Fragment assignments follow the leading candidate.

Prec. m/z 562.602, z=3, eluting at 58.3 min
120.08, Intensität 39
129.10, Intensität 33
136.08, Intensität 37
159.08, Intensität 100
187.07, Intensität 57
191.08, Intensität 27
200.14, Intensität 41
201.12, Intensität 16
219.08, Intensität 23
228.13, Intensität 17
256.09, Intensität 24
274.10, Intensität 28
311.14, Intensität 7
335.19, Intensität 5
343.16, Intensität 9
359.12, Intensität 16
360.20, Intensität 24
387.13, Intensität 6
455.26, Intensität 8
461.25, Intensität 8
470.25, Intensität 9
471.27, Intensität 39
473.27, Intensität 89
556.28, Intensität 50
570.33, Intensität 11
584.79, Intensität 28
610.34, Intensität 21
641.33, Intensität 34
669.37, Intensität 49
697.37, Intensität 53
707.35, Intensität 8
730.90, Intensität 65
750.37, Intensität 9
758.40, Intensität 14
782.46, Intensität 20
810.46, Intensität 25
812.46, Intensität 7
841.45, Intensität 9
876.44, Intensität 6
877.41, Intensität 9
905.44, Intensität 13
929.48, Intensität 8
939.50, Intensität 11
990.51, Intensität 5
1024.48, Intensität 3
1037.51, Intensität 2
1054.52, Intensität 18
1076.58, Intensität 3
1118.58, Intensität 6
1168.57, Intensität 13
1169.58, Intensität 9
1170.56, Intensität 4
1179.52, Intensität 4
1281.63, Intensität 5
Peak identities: y3 360.20; y5 610.34; y6 697.37; y7 810.46; y8 939.50; y8++ 470.25; y9 1054.52; y10 1168.57; y10++ 584.79; y11++ 641.33; y13++ 750.37; b2 187.07; b3 274.10; y8-H2O++ 461.25; y9-NH3 1037.51; b3-H2O 256.09; b4-H2O 387.13; a2 159.08; int. SM-CO 191.08; int. LN-CO 200.14; int. LS 201.12; int. SM 219.08; int. LN 228.13; int. LND 343.16; int. NDE 359.12
Call: DASMLNDELSHINAR (0.99)
Formula: C68H112N22O26S
Bond coverage: 10 of 14
Protein's organism: Mus musculus
Neutral mass: 1684.784 Da
Another precursor seems to contribute: RGDINLLM[Oxidation]LGDPGTAK, charge 3, m/z 562.97; its peaks: y5 473.27; b5 556.28; b6 669.37; y8 758.40; y9 905.44; b8 929.48

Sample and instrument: Organism: Mus musculus. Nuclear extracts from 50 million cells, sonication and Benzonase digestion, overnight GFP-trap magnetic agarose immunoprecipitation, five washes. Conditions of this sample: material: nuclear extract; extract: GFP-trap immunoprecipitate. Protease used: trypsin. MS2 spectra: HCD, acquired on Q Exactive HF-X.